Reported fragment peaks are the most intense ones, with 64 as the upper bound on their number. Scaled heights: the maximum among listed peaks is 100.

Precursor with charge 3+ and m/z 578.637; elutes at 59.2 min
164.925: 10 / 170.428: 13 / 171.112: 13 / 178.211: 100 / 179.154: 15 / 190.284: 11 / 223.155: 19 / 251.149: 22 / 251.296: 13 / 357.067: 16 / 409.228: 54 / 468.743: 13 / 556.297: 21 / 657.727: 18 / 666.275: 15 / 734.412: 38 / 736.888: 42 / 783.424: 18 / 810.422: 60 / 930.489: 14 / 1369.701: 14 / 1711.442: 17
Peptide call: IGMVFQQFNLFPHR
Assignment confidence: good, 90%
PTMs: none
Molecular formula: C82H120N22O18S
Calculated monoisotopic mass: 1732.8872 Da
Explained intensity: 21%
Cleavages seen: 5 of 13
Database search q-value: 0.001
Measured neutral mass: 1732.889 Da
Residues the ladder does not order: I1-G2, M3-Q7, N9-L10, P12-R14
Ion assignments: 409.228 is y3, 556.297 is y4, 783.424 is y6, 930.489 is y7, 171.112 is b2

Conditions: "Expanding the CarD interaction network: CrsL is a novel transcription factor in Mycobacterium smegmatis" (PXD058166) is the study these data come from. Source organism: Mycolicibacterium smegmatis. The sample: material: cells; genotype: ApeB-FLAG; treatment: anhydrotetracycline induction; dose: 10 ng/mL anhydrotetracycline; time: stationary phase (24 h); medium: Middlebrook 7H9 with 0.2% glycerol and 0.05% Tween 80; extract: anti-FLAG immunoprecipitation eluate. Protease used: trypsin. Setup: Orbitrap Fusion Lumos, HCD.